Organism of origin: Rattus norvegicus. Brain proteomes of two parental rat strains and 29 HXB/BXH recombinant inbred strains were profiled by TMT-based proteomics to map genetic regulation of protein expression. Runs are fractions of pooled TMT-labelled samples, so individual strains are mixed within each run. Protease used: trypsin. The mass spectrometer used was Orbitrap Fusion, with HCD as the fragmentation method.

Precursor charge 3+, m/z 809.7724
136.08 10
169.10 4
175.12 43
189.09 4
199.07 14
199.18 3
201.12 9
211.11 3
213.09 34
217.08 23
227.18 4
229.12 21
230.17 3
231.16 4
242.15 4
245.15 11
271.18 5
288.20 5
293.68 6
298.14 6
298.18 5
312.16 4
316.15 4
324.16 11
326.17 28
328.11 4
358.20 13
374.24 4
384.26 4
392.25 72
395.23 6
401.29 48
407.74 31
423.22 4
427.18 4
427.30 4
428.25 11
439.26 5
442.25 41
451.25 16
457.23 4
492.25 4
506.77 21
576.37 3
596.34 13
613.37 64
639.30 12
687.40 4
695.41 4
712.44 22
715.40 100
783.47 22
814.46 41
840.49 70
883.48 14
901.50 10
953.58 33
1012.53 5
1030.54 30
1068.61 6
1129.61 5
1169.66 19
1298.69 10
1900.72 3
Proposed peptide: (+304.21)-SPPEVSEVETDLGAVPDLLR, 0.99
Calculated mass: 2426.2865 Da | Share of listed intensity explained: 80% | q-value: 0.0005 | Order not shown by the fragments: P2-E4, P16-D17
Assigned peaks: 175.12 y1, 189.09 int. SE-28, 199.07 int. SE-18, 199.18 int. LL-28, 201.12 int. EV-28, 211.11 int. EV-18, 213.09 int. PD, 217.08 int. SE, 227.18 int. LL, 229.12 int. EV, 242.15 int. LGA, 271.18 y2-17, 288.20 y2, 298.14 int. EVS-18, 312.16 int. VPD, 316.15 int. EVS, 324.16 int. PPE, 326.17 int. PEV, 384.26 y3-17, 392.25 b1, 401.29 y3, 423.22 int. PPEV, 439.26 int. PDLL, 596.34 y5-17, 613.37 y5, 639.30 int. PPEVSE, 687.40 a4, 695.41 y6-17, 712.44 y6, 715.40 b4, 783.47 y7, 814.46 b5, 840.49 y8, 883.48 b6-18, 901.50 b6, 953.58 y9, 1012.53 b7-18, 1030.54 b7, 1068.61 y10, 1129.61 b8, 1169.66 y11, 1298.69 y12